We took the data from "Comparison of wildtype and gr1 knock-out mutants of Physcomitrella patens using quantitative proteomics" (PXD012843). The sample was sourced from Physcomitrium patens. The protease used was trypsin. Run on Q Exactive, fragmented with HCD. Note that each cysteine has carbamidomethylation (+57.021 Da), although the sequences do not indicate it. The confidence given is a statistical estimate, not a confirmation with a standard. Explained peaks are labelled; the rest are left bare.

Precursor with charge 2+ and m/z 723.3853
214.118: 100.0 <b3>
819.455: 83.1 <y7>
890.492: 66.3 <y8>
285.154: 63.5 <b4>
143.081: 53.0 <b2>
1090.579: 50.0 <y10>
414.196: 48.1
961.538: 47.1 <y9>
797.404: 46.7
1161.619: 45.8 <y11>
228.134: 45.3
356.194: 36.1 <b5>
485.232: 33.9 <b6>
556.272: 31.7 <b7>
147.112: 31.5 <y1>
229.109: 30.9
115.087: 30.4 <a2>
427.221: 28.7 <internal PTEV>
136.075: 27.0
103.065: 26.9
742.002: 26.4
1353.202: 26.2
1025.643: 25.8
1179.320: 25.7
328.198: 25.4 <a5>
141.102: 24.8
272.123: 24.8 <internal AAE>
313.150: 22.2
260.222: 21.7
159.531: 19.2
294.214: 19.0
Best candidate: AAAAAEAAPTEVFVK
Probability correct: 0.99
Calculated monoisotopic mass: 1444.7562 Da
Precursor error: -0.1 ppm
Intensity explained: 63%
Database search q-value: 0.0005
Protein match: DHAR class glutathione S-transferase (DHAR1, K9Y386)